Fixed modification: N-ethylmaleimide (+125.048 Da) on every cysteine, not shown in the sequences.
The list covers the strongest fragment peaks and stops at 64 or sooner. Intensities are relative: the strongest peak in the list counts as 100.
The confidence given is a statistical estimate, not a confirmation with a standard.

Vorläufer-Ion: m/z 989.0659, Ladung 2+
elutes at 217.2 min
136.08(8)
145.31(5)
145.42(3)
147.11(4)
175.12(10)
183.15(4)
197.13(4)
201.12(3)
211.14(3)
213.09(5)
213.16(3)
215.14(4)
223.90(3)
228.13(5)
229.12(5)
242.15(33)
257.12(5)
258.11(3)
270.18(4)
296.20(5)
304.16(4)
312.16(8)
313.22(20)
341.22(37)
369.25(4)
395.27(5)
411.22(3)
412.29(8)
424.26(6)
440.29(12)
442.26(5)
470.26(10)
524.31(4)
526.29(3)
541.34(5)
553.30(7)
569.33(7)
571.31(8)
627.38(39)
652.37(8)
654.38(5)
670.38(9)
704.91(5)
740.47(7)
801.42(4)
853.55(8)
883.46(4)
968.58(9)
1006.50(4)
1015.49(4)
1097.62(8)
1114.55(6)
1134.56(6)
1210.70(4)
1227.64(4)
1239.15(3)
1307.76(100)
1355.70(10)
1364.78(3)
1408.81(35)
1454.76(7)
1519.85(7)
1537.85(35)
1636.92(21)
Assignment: AGLVVETPLEDLLPLLER 99%
PTMs: none | Elemental formula: C90H153N21O28 | Mass error: -1.1 ppm | Bonds covered: 13 of 17 | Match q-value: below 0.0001 | Organism: Drosophila melanogaster
Identified fragments: 175.12 y1, 183.15 PL-CO internal, 201.12 VE-CO internal, 211.14 PL internal, 213.16 LV internal, 229.12 VE internal, 242.15 b3, 270.18 GLV internal, 304.16 y2, 313.22 a4, 341.22 b4, 369.25 GLVV internal, 412.29 a5, 440.29 b5, 541.34 a6, 569.33 b6, 627.38 y5, 652.37 b7-H2O, 654.38 y11^2+, 670.38 b7, 704.91 y12^2+, 740.47 y6, 853.55 y7, 968.58 y8, 1097.62 y9, 1210.70 y10, 1307.76 y11, 1408.81 y12, 1519.85 y13-H2O, 1537.85 y13, 1636.92 y14

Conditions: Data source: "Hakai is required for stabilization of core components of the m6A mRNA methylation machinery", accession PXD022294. Sample species: Drosophila melanogaster. The sample: strain: S2R+; material: cells; genotype: control knockdown (lacZ dsRNA). Enzyme: trypsin. Fragmentation: HCD; instrument: Q Exactive Plus.